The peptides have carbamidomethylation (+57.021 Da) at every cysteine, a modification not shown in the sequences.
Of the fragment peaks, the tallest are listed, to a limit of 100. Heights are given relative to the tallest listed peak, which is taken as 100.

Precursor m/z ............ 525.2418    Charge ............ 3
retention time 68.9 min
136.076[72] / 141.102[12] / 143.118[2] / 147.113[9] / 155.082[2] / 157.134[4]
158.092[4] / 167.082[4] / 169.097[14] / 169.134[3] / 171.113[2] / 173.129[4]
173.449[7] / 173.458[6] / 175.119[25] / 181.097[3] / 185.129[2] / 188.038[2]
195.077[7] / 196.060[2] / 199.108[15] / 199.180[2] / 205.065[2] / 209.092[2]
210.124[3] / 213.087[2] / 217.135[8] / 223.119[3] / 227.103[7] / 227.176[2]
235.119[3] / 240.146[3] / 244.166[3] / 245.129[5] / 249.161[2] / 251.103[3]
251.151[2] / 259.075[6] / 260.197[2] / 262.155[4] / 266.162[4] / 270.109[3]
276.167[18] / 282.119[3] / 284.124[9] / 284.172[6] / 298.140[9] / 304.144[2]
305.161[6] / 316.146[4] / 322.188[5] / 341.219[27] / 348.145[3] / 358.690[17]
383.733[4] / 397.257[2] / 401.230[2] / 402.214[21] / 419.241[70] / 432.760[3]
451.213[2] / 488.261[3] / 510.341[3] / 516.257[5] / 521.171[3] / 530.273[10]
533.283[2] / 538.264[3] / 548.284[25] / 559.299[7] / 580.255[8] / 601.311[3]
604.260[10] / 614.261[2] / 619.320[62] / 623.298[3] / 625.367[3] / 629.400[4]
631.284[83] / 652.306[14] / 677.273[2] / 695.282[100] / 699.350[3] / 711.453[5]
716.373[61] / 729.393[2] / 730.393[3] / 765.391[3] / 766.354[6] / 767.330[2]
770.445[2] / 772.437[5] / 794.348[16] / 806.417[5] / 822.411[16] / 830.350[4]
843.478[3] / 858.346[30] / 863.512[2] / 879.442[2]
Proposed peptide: M[+15.9949]RFEDYPAEPFR
ID confidence: 75%
Could also be: MRYEDYPAEPFR, probability 25%
The fragments do not clearly separate these candidates.
Neutral mass: 1572.704 Da
Annotation (top candidate): Y immonium (136.076), internal PA-28 (141.102), y1-17 (158.092), internal PA (169.097), y1 (175.119), internal EP-28 (199.108), internal EP-18 (209.092), y3^2 (210.124), internal PF-28 (217.135), internal EP (227.103), b2-64 (240.146), internal PF (245.129), b4-17^2 (282.119), internal PAE (298.140), b2 (304.144), y2-17 (305.161), y2 (322.188), b5^2 (348.145), y6^2 (358.690), y3-18 (401.230), y3-17 (402.214), y3 (419.241), b3 (451.213), b4-64 (516.257), y4-18 (530.273), y4 (548.284), b4 (580.255), y5-18 (601.311), y5 (619.320), b5-64 (631.284), b5-18 (677.273), b5 (695.282), y6-17 (699.350), y6 (716.373), b6-64 (794.348), a6 (830.350), b6 (858.346), y7 (879.442)

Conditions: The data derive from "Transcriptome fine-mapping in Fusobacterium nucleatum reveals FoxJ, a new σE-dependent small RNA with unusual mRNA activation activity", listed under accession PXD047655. Species: Fusobacterium nucleatum subsp. nucleatum ATCC 23726. Sample conditions: strain: ATCC 23726; material: cells; genome: NZ_CP028109.1. enzyme=trypsin. Instrument: Orbitrap Fusion, HCD.